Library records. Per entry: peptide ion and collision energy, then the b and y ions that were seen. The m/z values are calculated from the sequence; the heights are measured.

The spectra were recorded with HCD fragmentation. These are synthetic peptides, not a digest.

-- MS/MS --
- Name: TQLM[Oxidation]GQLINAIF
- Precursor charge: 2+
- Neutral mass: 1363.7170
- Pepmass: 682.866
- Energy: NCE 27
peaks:
166.086 = 60 y1
230.114 = 33 b2
279.170 = 38 y2
343.198 = 9 b3
490.233 = 15 b4
675.313 = 29 b6
788.397 = 62 b7
901.481 = 40 b8
1015.524 = 22 b9
1086.561 = 100 b10

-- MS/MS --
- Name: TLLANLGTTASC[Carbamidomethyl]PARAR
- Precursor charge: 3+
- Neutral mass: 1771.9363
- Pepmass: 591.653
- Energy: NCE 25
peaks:
215.139 = 25 b2
328.223 = 7 b3
399.260 = 2 b4
495.251 = 1 y9^2
513.303 = 1 b5
545.775 = 3 y10^2
574.285 = 31 y11^2
626.387 = 1 b6
630.828 = 10 y12^2
687.849 = 30 y13^2
723.368 = 54 y14^2
779.910 = 100 y15^2
836.452 = 1 y16^2

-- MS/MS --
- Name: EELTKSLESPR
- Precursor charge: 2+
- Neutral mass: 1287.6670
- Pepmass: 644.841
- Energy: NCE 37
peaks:
175.119 = 8 y1
259.092 = 52 b2
272.172 = 11 y2
359.204 = 26 y3
372.177 = 7 b3
408.732 = 9 y7^2
459.256 = 7 y8^2
473.224 = 2 b4
488.246 = 15 y4
515.798 = 5 y9^2
580.320 = 3 y10^2
601.319 = 24 b5
688.351 = 100 b6
816.457 = 44 y7
917.505 = 42 y8
1030.589 = 13 y9

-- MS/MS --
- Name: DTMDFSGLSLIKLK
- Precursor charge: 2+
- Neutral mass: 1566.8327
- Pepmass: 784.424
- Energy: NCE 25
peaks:
147.113 = 19 y1
217.082 = 31 b2
260.197 = 22 y2
348.122 = 7 b3
388.292 = 39 y3
463.149 = 56 b4
501.376 = 14 y4
553.353 = 20 y10^2
610.218 = 23 b5
610.866 = 20 y11^2
614.460 = 10 y5
676.386 = 67 y12^2
697.250 = 14 b6
701.492 = 33 y6
726.910 = 50 y13^2
754.271 = 7 b7
814.576 = 14 y7
867.355 = 13 b8
871.598 = 66 y8
954.387 = 6 b9
958.630 = 100 y9
1067.471 = 3 b10
1105.698 = 54 y10
1180.555 = 12 b11
1220.725 = 56 y11
1308.650 = 2 b12
1351.765 = 12 y12
1421.734 = 18 b13

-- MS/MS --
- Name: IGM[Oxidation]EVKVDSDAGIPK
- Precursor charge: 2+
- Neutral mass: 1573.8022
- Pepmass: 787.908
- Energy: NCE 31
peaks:
147.113 = 7 y1
171.113 = 1 b2
244.166 = 100 y2
318.148 = 3 b3
357.250 = 1 y3
414.271 = 2 y4
447.191 = 5 b4
485.308 = 9 y5
515.282 = 1 y10^2
545.758 = 1 b10^2
546.259 = 6 b5
609.787 = 2 b12^2
674.354 = 3 b6
687.367 = 3 y7
702.856 = 3 y13^2
731.366 = 6 y14^2
773.423 = 6 b7
802.394 = 6 y8
888.450 = 3 b8
901.463 = 8 y9
1029.557 = 11 y10
1090.509 = 5 b10
1128.626 = 3 y11
1161.546 = 2 b11
1218.567 = 9 b12
1331.651 = 17 b13

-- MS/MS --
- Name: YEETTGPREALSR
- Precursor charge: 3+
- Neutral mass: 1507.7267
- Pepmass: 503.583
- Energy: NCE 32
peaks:
175.119 = 4 y1
293.113 = 12 b2
414.738 = 2 y7^2
443.249 = 7 y8^2
446.272 = 2 y4
493.773 = 9 y9^2
544.296 = 26 y10^2
575.315 = 2 y5
608.818 = 100 y11^2
673.339 = 66 y12^2

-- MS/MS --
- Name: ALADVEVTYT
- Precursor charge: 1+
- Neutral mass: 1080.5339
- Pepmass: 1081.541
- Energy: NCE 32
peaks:
185.128 = 39 b2
256.166 = 17 b3
283.129 = 13 y2
371.193 = 100 b4
384.177 = 5 y3
470.261 = 59 b5
483.245 = 10 y4
599.304 = 87 b6
698.372 = 18 b7
799.420 = 7 b8

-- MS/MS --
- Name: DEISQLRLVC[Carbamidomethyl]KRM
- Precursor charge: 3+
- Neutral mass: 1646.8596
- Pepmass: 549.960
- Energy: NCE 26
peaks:
150.058 = 4 y1
245.077 = 42 b2
358.161 = 6 b3
481.773 = 3 y7^2
538.315 = 10 y8^2
594.285 = 3 y4
602.344 = 10 y9^2
645.860 = 100 y10^2
702.402 = 90 y11^2
766.924 = 1 y12^2
806.438 = 1 y6